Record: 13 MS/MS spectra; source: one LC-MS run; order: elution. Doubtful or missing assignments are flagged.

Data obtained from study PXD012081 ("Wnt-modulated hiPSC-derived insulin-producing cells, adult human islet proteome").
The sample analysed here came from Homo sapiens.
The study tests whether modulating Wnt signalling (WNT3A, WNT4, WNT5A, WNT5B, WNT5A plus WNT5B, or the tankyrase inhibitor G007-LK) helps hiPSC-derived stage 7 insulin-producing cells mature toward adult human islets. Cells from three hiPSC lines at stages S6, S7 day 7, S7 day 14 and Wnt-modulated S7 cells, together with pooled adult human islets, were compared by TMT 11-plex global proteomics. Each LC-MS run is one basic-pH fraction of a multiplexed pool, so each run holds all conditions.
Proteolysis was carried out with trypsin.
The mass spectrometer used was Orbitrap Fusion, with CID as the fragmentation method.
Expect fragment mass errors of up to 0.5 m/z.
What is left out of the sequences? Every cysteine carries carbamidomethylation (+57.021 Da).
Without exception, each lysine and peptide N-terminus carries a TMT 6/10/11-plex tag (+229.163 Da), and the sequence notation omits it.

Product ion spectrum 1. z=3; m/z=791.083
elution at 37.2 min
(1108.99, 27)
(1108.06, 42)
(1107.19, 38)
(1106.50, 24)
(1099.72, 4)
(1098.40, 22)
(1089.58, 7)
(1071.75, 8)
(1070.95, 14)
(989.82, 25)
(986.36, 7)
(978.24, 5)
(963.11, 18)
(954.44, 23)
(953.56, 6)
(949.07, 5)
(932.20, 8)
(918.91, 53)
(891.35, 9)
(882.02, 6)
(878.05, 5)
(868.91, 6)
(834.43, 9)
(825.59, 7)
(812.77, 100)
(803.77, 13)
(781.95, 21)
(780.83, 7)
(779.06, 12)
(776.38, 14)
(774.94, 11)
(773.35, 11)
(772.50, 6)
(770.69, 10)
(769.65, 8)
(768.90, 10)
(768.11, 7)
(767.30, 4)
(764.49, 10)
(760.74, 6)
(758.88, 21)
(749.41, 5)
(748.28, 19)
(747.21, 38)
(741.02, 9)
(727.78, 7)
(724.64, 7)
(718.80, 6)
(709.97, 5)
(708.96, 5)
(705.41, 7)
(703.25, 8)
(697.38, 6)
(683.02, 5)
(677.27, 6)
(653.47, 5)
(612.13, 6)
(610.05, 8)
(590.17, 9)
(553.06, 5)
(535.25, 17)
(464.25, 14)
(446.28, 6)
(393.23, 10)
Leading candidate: YAAPDKNSSSSTIGSPSSR isolated at M+1 - 98%
Elemental formula: C94[13C]8H166N26[15N]2O36; Theoretical neutral mass: 2369.2229 Da; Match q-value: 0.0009
Fragment matches:
  393.23 b1
  464.25 b2
  535.25 b3
  590.17 y6
  610.05 b7++
  653.47 b8++
  703.25 y7
  747.21 b5
  748.28 b5 13C
  774.94 b11-H2O++
  812.77 y14++
  834.43 b12++
  891.35 y9
  918.91 y16++
  963.11 b15++
  989.82 y18++
  1098.40 b18++

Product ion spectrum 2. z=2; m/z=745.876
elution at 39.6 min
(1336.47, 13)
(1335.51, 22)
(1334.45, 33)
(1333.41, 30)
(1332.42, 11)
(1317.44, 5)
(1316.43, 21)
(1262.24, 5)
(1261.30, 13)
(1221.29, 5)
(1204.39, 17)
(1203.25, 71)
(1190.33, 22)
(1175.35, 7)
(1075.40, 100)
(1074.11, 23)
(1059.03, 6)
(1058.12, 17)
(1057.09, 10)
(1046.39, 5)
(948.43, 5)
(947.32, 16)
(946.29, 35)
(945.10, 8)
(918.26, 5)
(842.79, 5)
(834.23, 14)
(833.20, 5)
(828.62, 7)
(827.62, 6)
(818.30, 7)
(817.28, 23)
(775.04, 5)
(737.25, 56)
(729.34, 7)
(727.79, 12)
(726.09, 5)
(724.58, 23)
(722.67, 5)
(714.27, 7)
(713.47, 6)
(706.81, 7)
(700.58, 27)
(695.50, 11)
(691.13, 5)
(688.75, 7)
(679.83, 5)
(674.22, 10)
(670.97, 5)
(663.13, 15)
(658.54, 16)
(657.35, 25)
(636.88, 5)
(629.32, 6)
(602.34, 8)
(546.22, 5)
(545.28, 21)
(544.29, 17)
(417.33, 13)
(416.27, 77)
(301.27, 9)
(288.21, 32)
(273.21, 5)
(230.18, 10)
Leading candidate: ADQLCQ[Deamidated]QELR - 75%; ADQLCQQ[Deamidated]ELR - 25%
These differ only in where the modification sits.
Fragment matches, taking the likeliest candidate:
  273.21 a1
  288.21 y2
  301.27 b1
  416.27 b2
  417.33 b2 13C
  544.29 b3
  545.28 y4
  546.22 y4 13C
  629.32 a4
  657.35 b4
  674.22 y5
  817.28 b5
  818.30 b5 13C
  834.23 y6
  918.26 a6
  946.29 b6
  1046.39 a7
  1075.40 y8
  1175.35 a8
  1190.33 y9
  1203.25 b8
  1204.39 b8 13C
  1316.43 b9
  1317.44 b9 13C

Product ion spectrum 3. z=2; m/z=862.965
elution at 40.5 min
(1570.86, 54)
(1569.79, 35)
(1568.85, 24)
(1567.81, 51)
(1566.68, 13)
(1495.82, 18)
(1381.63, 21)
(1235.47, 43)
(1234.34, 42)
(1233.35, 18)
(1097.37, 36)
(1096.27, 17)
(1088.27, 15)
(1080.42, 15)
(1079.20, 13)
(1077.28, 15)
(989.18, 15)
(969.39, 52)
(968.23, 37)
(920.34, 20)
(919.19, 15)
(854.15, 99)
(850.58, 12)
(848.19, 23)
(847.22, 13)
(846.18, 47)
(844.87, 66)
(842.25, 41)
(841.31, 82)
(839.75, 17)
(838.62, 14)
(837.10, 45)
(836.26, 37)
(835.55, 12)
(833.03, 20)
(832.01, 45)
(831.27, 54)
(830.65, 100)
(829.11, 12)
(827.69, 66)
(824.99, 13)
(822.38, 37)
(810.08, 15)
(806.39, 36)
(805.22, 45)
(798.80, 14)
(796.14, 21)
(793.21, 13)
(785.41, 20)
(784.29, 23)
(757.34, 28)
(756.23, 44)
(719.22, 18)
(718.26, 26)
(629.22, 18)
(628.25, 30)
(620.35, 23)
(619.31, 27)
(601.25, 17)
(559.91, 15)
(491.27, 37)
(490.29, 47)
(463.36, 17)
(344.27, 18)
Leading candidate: NFHQYSVEGGK isolated at M+1 - 99%
Elemental formula: C72[13C]8H120N18[15N]2O22; Theoretical neutral mass: 1722.9095 Da; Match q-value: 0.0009
Fragment matches:
  344.27 b1
  490.29 y3
  601.25 y4-H2O
  619.31 y4
  628.25 b3
  718.26 y5
  756.23 b4
  757.34 b4 13C
  805.22 y6
  854.15 parent-NH3++
  919.19 b5
  968.23 y7
  989.18 b6-NH3
  1088.27 b7-NH3
  1096.27 y8
  1233.35 y9
  1234.34 b8

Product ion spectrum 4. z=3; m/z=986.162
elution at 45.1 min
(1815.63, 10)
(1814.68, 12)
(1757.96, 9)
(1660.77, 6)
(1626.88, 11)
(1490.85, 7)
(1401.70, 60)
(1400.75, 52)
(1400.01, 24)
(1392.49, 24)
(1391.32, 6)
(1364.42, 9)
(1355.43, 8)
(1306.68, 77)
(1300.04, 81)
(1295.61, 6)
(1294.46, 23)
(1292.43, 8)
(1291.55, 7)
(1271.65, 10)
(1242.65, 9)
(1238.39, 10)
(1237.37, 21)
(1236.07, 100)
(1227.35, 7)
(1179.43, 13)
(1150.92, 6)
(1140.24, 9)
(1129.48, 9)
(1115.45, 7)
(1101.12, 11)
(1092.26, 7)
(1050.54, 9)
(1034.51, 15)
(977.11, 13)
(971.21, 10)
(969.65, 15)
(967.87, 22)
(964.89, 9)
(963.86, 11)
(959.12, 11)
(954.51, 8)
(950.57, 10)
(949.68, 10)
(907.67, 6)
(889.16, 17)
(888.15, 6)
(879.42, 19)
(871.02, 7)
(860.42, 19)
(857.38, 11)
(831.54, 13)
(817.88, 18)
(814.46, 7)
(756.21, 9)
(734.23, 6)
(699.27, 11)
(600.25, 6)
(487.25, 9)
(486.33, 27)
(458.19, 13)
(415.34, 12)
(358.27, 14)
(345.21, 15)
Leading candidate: QGAP[Oxidation]GASGDRGPP[Oxidation]GPVGPP[Oxidation]GLTGPAGEP[Oxidation]GR - 65%; QGAP[Oxidation]GASGDRGP[Oxidation]PGPVGPP[Oxidation]GLTGPAGEP[Oxidation]GR - 5%
These differ only in where the modification sits.
Fragment matches, taking the likeliest candidate:
  345.21 y3
  358.27 b1
  415.34 b2
  458.19 a3
  486.33 b3
  487.25 b3 13C
  600.25 b11++
  699.27 y7
  734.23 b14++
  756.21 y8
  814.46 b7
  857.38 y9
  860.42 b17++
  879.42 y19++
  977.11 y21-H2O++
  1034.51 y22-H2O++
  1050.54 b21++
  1092.26 b22-H2O++
  1101.12 b22++
  1115.45 y24++
  1129.48 b23++
  1150.92 y25++
  1179.43 y26++
  1227.35 y27-H2O++
  1236.07 y27++
  1271.65 y28++
  1294.46 y14
  1295.61 y14 13C
  1300.04 y29++
  1306.68 b27++
  1490.85 y16
  1660.77 y18
  1757.96 y19
  1814.68 y20
  1815.63 y20 13C

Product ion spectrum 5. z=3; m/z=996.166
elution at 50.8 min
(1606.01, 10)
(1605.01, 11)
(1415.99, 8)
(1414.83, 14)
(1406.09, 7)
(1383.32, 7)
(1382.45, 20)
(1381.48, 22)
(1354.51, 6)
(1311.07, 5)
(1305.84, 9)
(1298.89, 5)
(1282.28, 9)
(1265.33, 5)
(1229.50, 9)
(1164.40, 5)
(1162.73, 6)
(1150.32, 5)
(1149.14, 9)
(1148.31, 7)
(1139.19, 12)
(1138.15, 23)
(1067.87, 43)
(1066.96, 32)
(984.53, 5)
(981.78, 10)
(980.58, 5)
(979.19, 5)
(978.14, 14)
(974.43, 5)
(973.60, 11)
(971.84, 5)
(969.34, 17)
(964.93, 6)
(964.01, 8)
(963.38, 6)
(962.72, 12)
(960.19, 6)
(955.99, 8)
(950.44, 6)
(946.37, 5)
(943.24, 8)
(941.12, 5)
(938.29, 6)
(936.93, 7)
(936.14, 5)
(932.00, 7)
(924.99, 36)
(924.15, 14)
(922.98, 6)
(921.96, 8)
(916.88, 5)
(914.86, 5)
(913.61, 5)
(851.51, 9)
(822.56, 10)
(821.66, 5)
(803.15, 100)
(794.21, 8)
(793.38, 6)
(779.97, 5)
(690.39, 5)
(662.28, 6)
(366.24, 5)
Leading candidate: SESEMETDSGVPQNTGMKNEK isolated at M+1 - 99%
Elemental formula: C114[13C]12H208N29[15N]3O46S2; Theoretical neutral mass: 2984.4676 Da; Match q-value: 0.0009
Fragment matches:
  662.28 b4
  690.39 y8++
  803.15 y10++
  921.96 b6
  922.98 b6 13C
  924.99 y13++
  981.78 y14++
  1138.15 b8
  1139.19 b8 13C
  1164.40 y6
  1282.28 b10
  1305.84 b20++
  1381.48 b11
  1382.45 b11 13C

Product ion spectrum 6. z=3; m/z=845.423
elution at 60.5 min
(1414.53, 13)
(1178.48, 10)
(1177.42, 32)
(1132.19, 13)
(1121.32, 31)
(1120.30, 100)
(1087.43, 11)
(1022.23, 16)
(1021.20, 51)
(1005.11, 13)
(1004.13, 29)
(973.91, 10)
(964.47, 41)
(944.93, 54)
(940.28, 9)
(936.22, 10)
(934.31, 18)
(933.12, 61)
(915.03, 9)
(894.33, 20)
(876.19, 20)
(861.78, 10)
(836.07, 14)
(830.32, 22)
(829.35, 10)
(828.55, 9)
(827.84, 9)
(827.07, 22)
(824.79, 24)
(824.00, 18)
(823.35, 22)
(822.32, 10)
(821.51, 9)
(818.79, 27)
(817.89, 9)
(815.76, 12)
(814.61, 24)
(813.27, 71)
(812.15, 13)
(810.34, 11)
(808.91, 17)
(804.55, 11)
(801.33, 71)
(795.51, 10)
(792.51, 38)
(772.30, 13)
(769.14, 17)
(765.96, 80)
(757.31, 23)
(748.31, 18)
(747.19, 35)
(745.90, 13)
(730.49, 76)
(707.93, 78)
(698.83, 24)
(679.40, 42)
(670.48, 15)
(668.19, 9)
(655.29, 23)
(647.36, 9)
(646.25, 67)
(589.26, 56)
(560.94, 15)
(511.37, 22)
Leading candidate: TGPP[Oxidation]GPP[Oxidation]GVVGPQGAAGETGPMGER - 35%
Fragment matches:
  589.26 y5
  646.25 y6
  647.36 y6 13C
  655.29 b5
  679.40 y14++
  707.93 y15++
  730.49 b14++
  747.19 y7
  748.31 y7 13C
  757.31 y16++
  765.96 b15++
  792.51 b16-H2O++
  801.33 b16++
  876.19 y8
  894.33 b18++ or a8
  933.12 y9
  934.31 y9 13C
  940.28 y20++
  944.93 b19++
  964.47 b20-H2O++
  1004.13 y10
  1005.11 y10 13C
  1021.20 b9
  1022.23 b9 13C
  1087.43 b22++
  1120.30 b10
  1121.32 b10 13C
  1132.19 y12
  1177.42 b11
  1178.48 b11 13C
  1414.53 y15

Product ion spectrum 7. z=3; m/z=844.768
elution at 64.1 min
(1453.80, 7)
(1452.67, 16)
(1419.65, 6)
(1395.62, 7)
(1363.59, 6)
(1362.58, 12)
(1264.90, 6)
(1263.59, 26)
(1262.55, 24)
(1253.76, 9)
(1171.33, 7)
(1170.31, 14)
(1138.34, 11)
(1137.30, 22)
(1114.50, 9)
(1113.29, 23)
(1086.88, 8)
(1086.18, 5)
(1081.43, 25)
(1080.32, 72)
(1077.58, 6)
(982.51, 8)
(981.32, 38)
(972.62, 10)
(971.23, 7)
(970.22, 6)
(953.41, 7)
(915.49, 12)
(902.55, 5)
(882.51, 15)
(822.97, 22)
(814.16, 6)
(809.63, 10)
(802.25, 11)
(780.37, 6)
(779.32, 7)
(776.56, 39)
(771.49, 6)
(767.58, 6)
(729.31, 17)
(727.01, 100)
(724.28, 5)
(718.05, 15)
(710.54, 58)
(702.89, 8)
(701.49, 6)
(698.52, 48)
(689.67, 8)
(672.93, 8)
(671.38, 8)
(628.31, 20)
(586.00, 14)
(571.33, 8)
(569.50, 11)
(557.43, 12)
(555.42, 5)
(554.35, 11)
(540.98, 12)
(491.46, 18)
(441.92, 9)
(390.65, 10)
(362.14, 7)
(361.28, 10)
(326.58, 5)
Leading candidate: TGPP[Oxidation]GP[Oxidation]GGVVGPQGPTGETGPIGER - 25%; TGP[Oxidation]P[Oxidation]GPGGVVGPQGPTGETGPIGER - 10%
These differ only in where the modification sits.
Fragment matches, taking the likeliest candidate:
  361.28 y3
  557.43 y11++
  571.33 y5
  586.00 y12++
  628.31 y6
  672.93 b13-H2O++
  698.52 y14++
  710.54 b14++
  727.01 y15++
  729.31 y7
  776.56 y16++
  809.63 b16++
  882.51 b8
  902.55 b18++
  915.49 y9
  972.62 b20-H2O++
  981.32 b9 or b20++
  1077.58 b22-H2O++
  1080.32 b10
  1081.43 b10 13C
  1113.29 y11
  1137.30 b11
  1138.34 b11 13C
  1170.31 y12
  1171.33 y12 13C
  1362.58 b13
  1363.59 b13 13C
  1395.62 y14
  1419.65 b14
  1452.67 y15
  1453.80 y15 13C

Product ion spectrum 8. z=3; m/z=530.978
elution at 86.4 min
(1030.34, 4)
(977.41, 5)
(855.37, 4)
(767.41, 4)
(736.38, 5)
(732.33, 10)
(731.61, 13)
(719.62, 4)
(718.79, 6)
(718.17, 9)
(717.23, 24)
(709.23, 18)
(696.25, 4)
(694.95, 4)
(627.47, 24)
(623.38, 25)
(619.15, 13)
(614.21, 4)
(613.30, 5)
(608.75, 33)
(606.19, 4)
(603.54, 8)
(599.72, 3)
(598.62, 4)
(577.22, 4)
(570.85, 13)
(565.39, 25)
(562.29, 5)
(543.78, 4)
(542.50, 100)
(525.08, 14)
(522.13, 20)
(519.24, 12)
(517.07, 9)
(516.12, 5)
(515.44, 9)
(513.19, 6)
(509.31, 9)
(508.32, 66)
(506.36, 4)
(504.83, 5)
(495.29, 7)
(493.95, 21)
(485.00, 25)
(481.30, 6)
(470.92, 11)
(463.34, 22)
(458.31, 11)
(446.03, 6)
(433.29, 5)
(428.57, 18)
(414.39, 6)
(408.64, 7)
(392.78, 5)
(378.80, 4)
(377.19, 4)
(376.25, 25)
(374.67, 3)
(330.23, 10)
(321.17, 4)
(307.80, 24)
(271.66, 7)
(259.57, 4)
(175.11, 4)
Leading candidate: LRDVAALN[Deamidated]GLYR - 99%
Elemental formula: C68[13C]4H120N19[15N]O20; Theoretical neutral mass: 1589.9092 Da; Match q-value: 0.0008
Fragment matches:
  175.11 y1
  307.80 b3++
  321.17 y2-NH3
  392.78 b5++
  428.57 b6++
  433.29 y3-H2O
  481.30 b2-H2O
  485.00 b7++
  508.32 y4
  509.31 y4 13C
  525.08 parent-H2O+++
  542.50 b8++
  570.85 b9++
  623.38 y5
  627.47 b10++
  709.23 b11++
  736.38 y6
  767.41 b5-NH3
  977.41 y9

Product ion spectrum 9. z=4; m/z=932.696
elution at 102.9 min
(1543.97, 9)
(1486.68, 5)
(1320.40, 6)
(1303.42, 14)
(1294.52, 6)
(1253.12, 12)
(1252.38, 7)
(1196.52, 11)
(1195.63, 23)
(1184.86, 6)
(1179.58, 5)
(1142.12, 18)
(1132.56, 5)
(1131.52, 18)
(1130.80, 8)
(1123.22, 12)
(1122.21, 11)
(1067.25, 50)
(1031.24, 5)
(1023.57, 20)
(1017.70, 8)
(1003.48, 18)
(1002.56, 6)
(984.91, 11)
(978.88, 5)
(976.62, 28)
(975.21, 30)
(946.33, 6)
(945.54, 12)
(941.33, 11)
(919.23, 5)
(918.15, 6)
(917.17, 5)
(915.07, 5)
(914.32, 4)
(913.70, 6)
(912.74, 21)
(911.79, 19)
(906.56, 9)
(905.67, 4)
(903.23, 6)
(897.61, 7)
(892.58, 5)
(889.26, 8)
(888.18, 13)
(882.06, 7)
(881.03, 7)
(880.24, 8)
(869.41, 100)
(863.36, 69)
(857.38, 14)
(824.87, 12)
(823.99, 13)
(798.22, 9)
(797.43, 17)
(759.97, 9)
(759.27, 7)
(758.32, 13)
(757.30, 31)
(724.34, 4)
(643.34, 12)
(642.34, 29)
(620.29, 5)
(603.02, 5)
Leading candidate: AGVYPEKDQAENEDGAQENTFSMDPQLER isolated at M+1 - 75%; AGVYPEKDQAENEDGAQEN[Deamidated]TFSMDPQLER - 5%
Fragment matches, taking the likeliest candidate:
  620.29 b4
  642.34 y5
  643.34 y5 13C
  757.30 y6
  758.32 y6 13C
  823.99 b11++
  888.18 y7
  889.26 y7 13C
  945.54 b13++
  975.21 y8
  1003.48 b14++
  1067.25 b16++
  1122.21 y9 or b17-H2O++
  1131.52 b17++
  1195.63 b18++
  1252.38 b19++
  1303.42 b20++
  1320.40 y11-NH3

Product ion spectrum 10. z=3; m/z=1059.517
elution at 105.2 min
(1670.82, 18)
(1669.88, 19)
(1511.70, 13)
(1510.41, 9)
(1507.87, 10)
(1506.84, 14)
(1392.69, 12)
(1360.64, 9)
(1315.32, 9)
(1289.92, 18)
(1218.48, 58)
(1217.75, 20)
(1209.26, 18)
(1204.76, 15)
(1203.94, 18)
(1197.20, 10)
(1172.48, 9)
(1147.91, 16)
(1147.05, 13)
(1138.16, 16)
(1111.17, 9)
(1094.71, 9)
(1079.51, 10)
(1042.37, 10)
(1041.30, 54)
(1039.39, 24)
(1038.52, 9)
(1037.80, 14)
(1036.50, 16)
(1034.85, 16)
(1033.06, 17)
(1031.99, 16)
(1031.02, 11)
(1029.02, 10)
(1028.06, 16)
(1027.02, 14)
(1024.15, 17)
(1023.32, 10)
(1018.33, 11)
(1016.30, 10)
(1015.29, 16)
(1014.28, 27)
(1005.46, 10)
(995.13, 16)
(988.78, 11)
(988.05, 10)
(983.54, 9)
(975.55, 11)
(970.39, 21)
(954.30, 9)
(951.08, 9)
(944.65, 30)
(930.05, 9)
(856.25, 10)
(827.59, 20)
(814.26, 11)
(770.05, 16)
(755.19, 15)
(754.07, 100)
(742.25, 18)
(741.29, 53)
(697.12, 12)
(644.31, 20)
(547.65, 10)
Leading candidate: GRVPAGQSYFVDFGSTECSCPPGGGK isolated at M+1 - 75%; GRVPAGQ[Deamidated]SYFVDFGSTECSCPPGGGK - 15%
The extra dalton could be deamidation or an isotope peak.
Fragment matches, taking the likeliest candidate:
  644.31 y5
  741.29 y6
  742.25 y6 13C
  754.07 b12++
  827.59 b13++
  856.25 b14++
  970.39 y8-H2O
  1005.46 b17-H2O++
  1094.71 b18++
  1138.16 b19++
  1218.48 b20++
  1315.32 b22++
  1360.64 y11-H2O
  1506.84 b12
  1507.87 b12 13C
  1669.88 y14
  1670.82 y14 13C

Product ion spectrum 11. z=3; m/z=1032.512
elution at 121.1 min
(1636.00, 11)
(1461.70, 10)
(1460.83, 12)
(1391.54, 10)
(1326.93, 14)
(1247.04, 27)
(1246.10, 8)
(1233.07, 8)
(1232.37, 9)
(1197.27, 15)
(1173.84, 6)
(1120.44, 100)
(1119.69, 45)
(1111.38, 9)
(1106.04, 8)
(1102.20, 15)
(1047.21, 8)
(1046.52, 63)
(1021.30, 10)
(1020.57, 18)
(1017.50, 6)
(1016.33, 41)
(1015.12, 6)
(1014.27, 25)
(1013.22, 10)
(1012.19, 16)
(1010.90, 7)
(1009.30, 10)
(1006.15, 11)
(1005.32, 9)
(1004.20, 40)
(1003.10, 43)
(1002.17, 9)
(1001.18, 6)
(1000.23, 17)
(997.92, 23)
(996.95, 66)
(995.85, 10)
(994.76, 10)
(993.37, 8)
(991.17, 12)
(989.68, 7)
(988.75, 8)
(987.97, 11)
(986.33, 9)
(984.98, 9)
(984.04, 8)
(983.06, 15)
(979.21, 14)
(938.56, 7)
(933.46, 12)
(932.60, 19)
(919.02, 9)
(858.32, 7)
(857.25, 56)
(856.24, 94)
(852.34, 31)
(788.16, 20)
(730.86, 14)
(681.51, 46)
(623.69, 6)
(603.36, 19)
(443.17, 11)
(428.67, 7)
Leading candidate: IKGVTCEDVNECEVFPGVCPNGR isolated at M+1 - 99%
Elemental formula: C125[13C]8H214N34[15N]2O42S3; Theoretical neutral mass: 3093.5088 Da; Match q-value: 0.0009
Fragment matches:
  443.17 y4
  623.69 b7++
  681.51 b8++
  730.86 b9++
  852.34 b11++
  856.24 y8
  857.25 y8 13C
  932.60 b12++
  987.97 b13-H2O++
  996.95 b13++
  1003.10 y9
  1046.52 b14++
  1102.20 y10
  1119.69 y19++ or b15++
  1197.27 b17++
  1247.04 b18++
  1326.93 b19++
  1391.54 y12
  1460.83 b22++ or b9

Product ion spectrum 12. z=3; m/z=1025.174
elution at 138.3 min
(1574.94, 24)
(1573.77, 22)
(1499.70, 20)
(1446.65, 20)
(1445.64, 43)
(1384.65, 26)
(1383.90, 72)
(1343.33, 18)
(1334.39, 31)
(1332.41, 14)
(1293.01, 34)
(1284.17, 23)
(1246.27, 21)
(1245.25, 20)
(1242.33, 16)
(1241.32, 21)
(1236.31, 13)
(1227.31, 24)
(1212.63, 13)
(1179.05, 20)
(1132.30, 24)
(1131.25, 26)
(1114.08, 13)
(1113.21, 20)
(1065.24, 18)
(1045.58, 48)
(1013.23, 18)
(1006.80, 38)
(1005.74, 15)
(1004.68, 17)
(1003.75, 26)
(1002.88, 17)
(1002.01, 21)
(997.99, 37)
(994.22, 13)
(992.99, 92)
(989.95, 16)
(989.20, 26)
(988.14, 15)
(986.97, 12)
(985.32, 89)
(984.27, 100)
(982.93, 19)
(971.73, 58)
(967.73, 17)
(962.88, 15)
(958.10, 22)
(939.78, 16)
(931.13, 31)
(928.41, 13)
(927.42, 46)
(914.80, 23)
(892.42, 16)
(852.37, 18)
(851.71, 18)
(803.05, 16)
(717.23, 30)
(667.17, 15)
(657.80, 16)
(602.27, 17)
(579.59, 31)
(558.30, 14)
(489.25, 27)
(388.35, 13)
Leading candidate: SIQMNQAEN[Deamidated]SLQEEQEGPLDLTVNR - 35%; SIQMNQAENSLQ[Deamidated]EEQEGPLDLTVNR - 20%; SIQMN[Deamidated]QAENSLQEEQEGPLDLTVNR - 20%; SIQMNQ[Deamidated]AENSLQEEQEGPLDLTVNR - 15%
These differ only in where the modification sits.
Fragment matches, taking the likeliest candidate:
  489.25 y4
  558.30 b3
  602.27 y5
  717.23 y6
  852.37 b13++
  914.80 y16++
  927.42 y8
  928.41 y8 13C
  931.13 b6
  971.73 y17++ or b15-H2O++
  984.27 y9
  1045.58 b16++
  1131.25 b8
  1179.05 b19++
  1236.31 b20++
  1241.32 y11
  1242.33 y11 13C
  1246.27 b9
  1284.17 b21-H2O++
  1293.01 b21++
  1334.39 b22-H2O++
  1383.90 b23-H2O++
  1499.70 y13

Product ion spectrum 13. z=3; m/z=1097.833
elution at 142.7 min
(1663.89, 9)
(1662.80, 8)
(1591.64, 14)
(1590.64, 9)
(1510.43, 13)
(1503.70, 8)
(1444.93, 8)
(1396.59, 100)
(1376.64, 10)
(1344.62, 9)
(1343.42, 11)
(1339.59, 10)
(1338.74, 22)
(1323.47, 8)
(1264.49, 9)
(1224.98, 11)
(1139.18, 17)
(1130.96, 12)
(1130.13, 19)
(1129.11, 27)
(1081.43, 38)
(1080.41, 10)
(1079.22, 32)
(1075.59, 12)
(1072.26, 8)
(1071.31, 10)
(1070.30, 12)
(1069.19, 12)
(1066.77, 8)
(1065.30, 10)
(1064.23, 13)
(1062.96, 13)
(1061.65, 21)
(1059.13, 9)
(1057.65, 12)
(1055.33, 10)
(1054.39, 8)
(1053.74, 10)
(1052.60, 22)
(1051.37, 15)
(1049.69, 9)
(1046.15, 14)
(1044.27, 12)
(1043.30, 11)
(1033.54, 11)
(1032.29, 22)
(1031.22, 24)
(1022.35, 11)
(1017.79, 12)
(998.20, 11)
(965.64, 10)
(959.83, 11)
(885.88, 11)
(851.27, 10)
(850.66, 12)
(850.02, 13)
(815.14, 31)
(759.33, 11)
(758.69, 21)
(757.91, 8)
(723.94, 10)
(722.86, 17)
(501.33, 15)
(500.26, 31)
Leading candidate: THPDLMQNYDALASCDVN[Deamidated]GNDLDPMPR isolated at M+2 - 25%; THPDLMQNYDALASCDVNGN[Deamidated]DLDPMPR isolated at M+2 - 10%
Fragment matches, taking the likeliest candidate:
  500.26 y4
  722.86 b10++
  758.69 b11++
  815.14 b12++
  850.66 b13++
  1052.60 b7
  1053.74 b7 13C
  1081.43 b17++
  1343.42 y12
  1503.70 y13
  1590.64 y14